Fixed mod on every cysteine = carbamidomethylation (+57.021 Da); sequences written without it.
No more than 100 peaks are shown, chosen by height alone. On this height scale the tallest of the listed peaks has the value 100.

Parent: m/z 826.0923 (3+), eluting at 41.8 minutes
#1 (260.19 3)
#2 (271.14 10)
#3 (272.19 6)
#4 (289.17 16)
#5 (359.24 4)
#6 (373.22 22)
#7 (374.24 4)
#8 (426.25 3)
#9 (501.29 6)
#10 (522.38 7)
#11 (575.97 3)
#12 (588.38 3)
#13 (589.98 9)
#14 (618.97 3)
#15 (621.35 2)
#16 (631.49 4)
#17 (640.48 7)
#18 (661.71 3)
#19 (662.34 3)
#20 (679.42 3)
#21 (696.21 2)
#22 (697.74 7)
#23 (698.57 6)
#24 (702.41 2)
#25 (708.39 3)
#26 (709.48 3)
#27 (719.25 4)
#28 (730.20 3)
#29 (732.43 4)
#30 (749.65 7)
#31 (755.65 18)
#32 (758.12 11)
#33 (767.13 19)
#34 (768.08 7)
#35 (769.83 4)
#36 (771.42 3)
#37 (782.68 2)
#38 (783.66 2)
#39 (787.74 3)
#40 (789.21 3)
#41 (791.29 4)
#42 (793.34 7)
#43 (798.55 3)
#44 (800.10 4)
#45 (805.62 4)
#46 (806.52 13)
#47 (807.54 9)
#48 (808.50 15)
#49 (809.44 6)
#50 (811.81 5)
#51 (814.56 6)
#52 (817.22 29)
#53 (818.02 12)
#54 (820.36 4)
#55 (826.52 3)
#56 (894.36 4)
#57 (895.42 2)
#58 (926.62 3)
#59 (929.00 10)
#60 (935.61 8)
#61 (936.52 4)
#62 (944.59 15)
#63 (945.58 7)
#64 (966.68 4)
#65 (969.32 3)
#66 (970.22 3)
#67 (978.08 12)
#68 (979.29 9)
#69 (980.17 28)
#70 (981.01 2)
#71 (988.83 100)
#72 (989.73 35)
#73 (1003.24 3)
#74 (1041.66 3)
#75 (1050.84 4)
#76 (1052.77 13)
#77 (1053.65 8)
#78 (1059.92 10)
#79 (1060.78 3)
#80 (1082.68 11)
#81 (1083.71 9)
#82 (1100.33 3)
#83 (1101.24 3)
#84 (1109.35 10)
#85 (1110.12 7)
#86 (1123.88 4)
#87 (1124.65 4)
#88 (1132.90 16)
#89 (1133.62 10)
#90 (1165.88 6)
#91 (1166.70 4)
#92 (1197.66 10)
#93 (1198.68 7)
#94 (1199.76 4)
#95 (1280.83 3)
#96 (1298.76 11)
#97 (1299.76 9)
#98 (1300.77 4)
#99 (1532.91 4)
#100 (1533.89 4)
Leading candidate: VLCKPGSTTPHTDFEGQVYVLK, probability 99%
Modifications: only the fixed ones
Theoretical neutral mass: 2475.2468 Da
Matched intensity: 51%
Bonds covered: 13 of 21
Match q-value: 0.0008
Species: Cutibacterium granulosum
Specificity: one end was not made by the enzyme
Order not shown by the fragments: V1-L2, P5-T9, G16-V18, L21-K22
Identified fragments: {"260.19": "y2", "359.24": "y3", "522.38": "y4", "806.52": "y7", "935.61": "y8", "1082.68": "y9", "1197.66": "y10", "1298.76": "y11", "1532.91": "y13", "767.13": "y13^2+", "988.83": "y18^2+", "1052.77": "y19^2+", "1132.90": "y20^2+", "755.65": "y20^3+", "373.22": "b3", "501.29": "b4", "944.59": "b9", "1041.66": "b10", "589.98": "b11^2+", "640.48": "b12^2+", "771.42": "b14^2+", "978.08": "b18^2+", "1059.92": "b19^2+", "1109.35": "b20^2+", "758.12": "y13-H2O^2+", "808.50": "y14-H2O^2+", "926.62": "b9-H2O", "374.24": "b3 13C", "936.52": "y8 13C", "945.58": "b9 13C", "1083.71": "y9 13C", "1198.68": "y10 13C", "1299.76": "y11 13C", "1533.89": "y13 13C"}

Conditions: Organism: Cutibacterium granulosum DSM 20700. Proteins were digested with trypsin. The instrument was Orbitrap Fusion Lumos, and the fragmentation method was CID. The fragment scans are low resolution (about ±0.5 m/z).